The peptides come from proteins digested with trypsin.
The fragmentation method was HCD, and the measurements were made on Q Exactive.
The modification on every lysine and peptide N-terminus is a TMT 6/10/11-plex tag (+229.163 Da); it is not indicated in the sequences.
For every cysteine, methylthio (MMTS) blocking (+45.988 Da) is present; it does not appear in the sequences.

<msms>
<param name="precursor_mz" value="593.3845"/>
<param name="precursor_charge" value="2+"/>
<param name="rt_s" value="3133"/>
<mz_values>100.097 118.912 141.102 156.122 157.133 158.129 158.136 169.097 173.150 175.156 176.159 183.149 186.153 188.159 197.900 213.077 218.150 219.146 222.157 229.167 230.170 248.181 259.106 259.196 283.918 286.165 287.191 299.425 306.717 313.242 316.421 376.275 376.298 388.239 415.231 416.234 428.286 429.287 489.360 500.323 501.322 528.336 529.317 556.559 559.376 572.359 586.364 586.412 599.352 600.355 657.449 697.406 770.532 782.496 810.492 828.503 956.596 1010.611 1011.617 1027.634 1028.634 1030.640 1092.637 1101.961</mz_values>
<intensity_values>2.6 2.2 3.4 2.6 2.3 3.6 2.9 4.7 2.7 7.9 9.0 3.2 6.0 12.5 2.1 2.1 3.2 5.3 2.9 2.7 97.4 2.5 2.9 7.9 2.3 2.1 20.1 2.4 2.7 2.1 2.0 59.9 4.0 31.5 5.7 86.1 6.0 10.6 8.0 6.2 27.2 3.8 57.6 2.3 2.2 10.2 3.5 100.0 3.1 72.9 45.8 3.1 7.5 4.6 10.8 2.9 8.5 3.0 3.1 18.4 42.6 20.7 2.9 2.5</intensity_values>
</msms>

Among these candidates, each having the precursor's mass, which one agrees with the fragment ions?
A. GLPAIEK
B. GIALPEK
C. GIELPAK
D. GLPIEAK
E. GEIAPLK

E, GEIAPLK. The b and y ion matches total 3 for A, 3 for B, 5 for C, 3 for D and 11 for E.

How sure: 99%
Ions assigned: 586.412 is y3, 230.170 is intact tag, 416.234 is b2, 600.355 is b4, 376.275 is y1, 529.317 is b3, 657.449 is y4, 388.239 is a2, 501.322 is a3, 287.191 is b1, 810.492 is b6, 572.359 is a4, 489.360 is y2, 259.196 is a1, 770.532 is y5, 169.097 is internal AP, 782.496 is a6, 141.102 is internal AP-CO, 697.406 is b5